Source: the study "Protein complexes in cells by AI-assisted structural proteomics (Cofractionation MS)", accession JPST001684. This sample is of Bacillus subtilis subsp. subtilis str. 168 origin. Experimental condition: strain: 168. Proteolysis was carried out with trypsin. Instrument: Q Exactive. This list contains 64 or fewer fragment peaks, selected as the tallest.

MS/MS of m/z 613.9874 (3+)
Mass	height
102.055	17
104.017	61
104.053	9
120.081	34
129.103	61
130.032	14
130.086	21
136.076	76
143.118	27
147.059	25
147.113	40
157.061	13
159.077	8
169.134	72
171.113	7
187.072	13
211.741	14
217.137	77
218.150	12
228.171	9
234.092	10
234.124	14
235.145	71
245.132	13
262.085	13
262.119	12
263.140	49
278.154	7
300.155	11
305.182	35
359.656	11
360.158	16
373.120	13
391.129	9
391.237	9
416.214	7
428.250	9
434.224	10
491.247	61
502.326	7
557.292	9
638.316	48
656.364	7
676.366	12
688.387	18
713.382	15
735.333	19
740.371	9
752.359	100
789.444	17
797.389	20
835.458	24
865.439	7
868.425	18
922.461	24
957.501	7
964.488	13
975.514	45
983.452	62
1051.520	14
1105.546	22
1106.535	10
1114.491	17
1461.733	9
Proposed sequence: VYVKGELEGINFGESAK
Confidence: 99%
Precursor error: -0.6 ppm
Intensity explained: 59%
Bond coverage: 12 of 16
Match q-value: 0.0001
Source protein: 2,3,4,5-tetrahydropyridine-2,6-dicarboxylate N-acetyltransferase (dapH, O34981)
Location: 24-40
Taxon: Bacillus subtilis
Assignments:
- 147.113: y1
- 218.150: y2
- 305.182: y3
- 434.224: y4
- 491.247: y5
- 638.316: y6
- 752.359: y7
- 865.439: y8
- 922.461: y9
- 263.140: b2
- 676.366: b6
- 789.444: b7
- 975.514: b9
- 129.103: y1-H2O
- 130.086: y1-NH3
- 416.214: y4-H2O
- 735.333: y7-NH3
- 1461.733: y14-NH3
- 245.132: b2-H2O
- 957.501: b9-H2O
- 235.145: a2
- 143.118: internal GI-CO
- 159.077: internal SA
- 171.113: internal GI
- 187.072: internal GE
- 228.171: internal VK
- 234.124: internal NF-CO
- 262.119: internal NF
- 300.155: internal GEL
- 391.237: internal YVK
- 428.250: internal KGEL
- 102.055: imm E
- 120.081: imm F
- 136.076: imm Y